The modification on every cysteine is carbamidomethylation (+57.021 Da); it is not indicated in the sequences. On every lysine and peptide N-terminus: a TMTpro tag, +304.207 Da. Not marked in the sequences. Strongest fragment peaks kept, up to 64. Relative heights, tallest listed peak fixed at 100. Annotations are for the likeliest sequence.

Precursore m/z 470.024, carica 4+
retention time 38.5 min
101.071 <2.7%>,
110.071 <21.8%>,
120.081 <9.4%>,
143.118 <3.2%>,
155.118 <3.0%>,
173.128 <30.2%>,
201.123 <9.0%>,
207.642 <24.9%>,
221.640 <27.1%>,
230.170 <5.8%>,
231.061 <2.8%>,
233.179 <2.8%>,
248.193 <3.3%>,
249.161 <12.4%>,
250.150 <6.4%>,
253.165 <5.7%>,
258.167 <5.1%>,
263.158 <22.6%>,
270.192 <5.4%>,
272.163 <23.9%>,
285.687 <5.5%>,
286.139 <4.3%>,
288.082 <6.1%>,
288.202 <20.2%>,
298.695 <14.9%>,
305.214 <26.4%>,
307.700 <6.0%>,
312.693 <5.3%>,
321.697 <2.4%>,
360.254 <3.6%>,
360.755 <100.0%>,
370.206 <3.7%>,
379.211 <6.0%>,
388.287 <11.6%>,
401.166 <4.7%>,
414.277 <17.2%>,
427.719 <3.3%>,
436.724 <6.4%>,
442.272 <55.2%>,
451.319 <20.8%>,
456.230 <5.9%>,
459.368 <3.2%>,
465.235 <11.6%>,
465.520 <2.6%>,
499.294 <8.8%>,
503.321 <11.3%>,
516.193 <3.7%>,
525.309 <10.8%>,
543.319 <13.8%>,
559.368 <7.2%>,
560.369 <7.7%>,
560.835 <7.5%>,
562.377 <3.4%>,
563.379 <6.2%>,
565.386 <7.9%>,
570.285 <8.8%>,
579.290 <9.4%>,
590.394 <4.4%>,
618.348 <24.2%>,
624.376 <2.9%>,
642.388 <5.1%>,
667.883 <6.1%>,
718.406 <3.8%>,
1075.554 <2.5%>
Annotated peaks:
| m/z | ion |
|---|---|
| 451.319 | y1 +K |
| 360.755 | y3^2 +IR |
| 503.321 | y6^2 +GLD |
| 560.835 | y7^2 +D |
| 618.348 | y8^2 +D |
| 667.883 | y9^2 +V |
| 718.406 | y10^2 +T |
| 442.272 | b1 +H |
| 221.640 | b1^2 |
| 543.319 | b2 +T |
| 272.163 | b2^2 |
| 642.388 | b3 +V |
| 321.697 | b3^2 |
| 379.211 | b4^2 +D |
| 436.724 | b5^2 +D |
| 465.235 | b6^2 +G |
| 579.290 | b8^2 +LD |
| 590.394 | y2-NH3 |
| 525.309 | b2-H2O |
| 263.158 | b2-H2O^2 |
| 624.376 | b3-H2O |
| 312.693 | b3-H2O^2 |
| 370.206 | b4-H2O^2 |
| 427.719 | b5-H2O^2 |
| 456.230 | b6-H2O^2 |
| 570.285 | b8-H2O^2 |
| 414.277 | a1 |
| 465.520 | prec-H2O^4 |
| 173.128 | internal TV-CO |
| 201.123 | internal TV |
| 231.061 | internal DD |
| 270.192 | internal IR |
| 286.139 | internal DGL |
| 288.082 | internal DDG |
| 401.166 | internal DDGL |
| 110.071 | imm. H |
| 305.214 | intact tag |
Call: HTVDDGLDIRK
Probability correct: 0.99
Modifications: only the fixed ones; Molecular formula: C69[13C]14H139N19[15N]4O25; Monoisotopic mass: 1876.0664 Da; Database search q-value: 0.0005; Protein's organism: Homo sapiens; Residues the ladder does not order: L7-D8, I9-R10

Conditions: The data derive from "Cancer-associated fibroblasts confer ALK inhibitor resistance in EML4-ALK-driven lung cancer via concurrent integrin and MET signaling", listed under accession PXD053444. Species of origin: Homo sapiens. Conditions of this sample: run type: fraction series; extract: whole proteome (no phospho-enrichment); tmt channels: vehicle (DMSO) or ALK inhibitor (AL1), monoculture or coculture with fibroblasts, 4 replicates each; fraction: 11. Proteolysis: trypsin. The mass spectrometer used was Q Exactive, with HCD as the fragmentation method.